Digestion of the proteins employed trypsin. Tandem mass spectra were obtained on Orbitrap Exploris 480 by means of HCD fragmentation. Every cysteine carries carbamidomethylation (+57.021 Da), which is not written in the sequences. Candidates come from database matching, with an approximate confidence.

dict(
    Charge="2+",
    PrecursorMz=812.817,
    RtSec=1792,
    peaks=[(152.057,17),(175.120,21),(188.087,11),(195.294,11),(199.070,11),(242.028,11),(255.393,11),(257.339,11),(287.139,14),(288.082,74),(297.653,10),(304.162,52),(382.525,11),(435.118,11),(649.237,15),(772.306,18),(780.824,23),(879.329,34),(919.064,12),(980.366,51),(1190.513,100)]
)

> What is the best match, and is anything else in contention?
* DGDM[+15.9949]PLTTEDDDER - 99%

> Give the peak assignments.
[(175.120, "y1+"), (287.139, "y2-NH3+"), (288.082, "b3+"), (304.162, "y2+"), (435.118, "b4+"), (649.237, "y5+"), (879.329, "y7+"), (980.366, "y8+"), (1190.513, "y10+")]

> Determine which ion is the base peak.
The peak at m/z 1190.513 is assigned to y10+, which represents the last 10 residues (PLTTEDDDER), charge 1+.

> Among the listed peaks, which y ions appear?
y1, y2, y5, y7, y8 and y10.

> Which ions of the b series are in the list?
b3 and b4.